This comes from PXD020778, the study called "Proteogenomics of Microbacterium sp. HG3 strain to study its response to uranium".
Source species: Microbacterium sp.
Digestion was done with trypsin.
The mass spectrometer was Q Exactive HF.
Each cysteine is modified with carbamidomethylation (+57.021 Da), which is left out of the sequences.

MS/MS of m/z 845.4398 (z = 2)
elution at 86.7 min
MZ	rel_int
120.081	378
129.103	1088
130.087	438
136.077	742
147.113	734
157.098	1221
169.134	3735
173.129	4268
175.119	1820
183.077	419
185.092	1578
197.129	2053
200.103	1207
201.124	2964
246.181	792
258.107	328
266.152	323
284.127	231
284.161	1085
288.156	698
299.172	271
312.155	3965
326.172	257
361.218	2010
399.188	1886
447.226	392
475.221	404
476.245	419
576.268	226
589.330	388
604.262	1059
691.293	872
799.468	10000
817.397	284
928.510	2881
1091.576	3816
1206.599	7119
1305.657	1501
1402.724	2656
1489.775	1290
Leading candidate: SLSPVDYEPILDSVR
Match confidence: 0.50
Also possible: SISPVDYEPILDSVR (confidence 0.50)
Mass alone cannot separate the I and L versions.
Precursor neutral mass: 1688.865 Da
Peak labels, taking the likeliest candidate: 136.08 (Y immonium), 157.10 (int. SP-CO), 169.13 (int. PV-CO), 173.13 (a2), 175.12 (y1), 185.09 (int. SP), 197.13 (int. PV), 201.12 (b2), 266.15 (int. SPV-H2O), 284.16 (int. SPV), 288.16 (b3), 312.16 (int. PVD), 361.22 (y3), 399.19 (int. SPVD), 475.22 (int. PVDY), 476.25 (y4), 589.33 (y5), 604.26 (int. PVDYE), 799.47 (y7), 928.51 (y8), 1091.58 (y9), 1206.60 (y10), 1305.66 (y11), 1402.72 (y12)